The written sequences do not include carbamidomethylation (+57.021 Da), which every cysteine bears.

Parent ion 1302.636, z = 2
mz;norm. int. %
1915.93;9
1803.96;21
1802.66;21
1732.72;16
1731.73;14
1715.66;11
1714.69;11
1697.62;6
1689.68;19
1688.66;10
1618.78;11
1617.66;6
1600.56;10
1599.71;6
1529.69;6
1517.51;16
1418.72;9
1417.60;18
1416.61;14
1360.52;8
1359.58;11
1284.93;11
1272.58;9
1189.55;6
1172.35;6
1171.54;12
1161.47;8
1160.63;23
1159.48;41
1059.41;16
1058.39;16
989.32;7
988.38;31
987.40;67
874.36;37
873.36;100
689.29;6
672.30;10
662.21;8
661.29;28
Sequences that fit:
- QVQGFEINGNTGSLTANPDCVINR: confident
Elemental formula: C108H174N34O39S
Intensity explained: 83%
Bond coverage: 12 of 23
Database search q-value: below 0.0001
Protein match: Penicillin-binding protein activator LpoA (lpoA, P45464)
Observed mass: 2603.257 Da
Order taken from the database: Q1-V2, Q3-E6, G9-T11, P18-D19, C20-R24
Labelled peaks: 661.29 y5 | 662.21 y5 iso1 | 672.30 b6-17 | 689.29 b6 | 873.36 y7 | 874.36 y7 iso1 | 987.40 y8 | 988.38 y8 iso1 | 1058.39 y9 | 1059.41 a10 | 1159.48 y10 | 1160.63 y10 iso1 | 1171.54 b11-17 | 1172.35 b11-17 iso1 | 1189.55 y22^2+ | 1272.58 y11 | 1359.58 y12 | 1360.52 y12 iso1 | 1416.61 y13 | 1417.60 a14 | 1529.69 b15-17 | 1599.71 b16-18 | 1617.66 b16 | 1688.66 y16 | 1714.69 b17-17 | 1715.66 b17-17 iso1 | 1731.73 b17 | 1732.72 b17 iso1 | 1802.66 y17 | 1915.93 y18

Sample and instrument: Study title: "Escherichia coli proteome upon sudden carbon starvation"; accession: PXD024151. Taxonomy: Escherichia coli. Conditions of this sample: material: cells. The peptides come from proteins digested with trypsin. For these measurements the instrument was LTQ Orbitrap Elite and fragmentation was done by CID. Fragment tolerance: 0.5 m/z.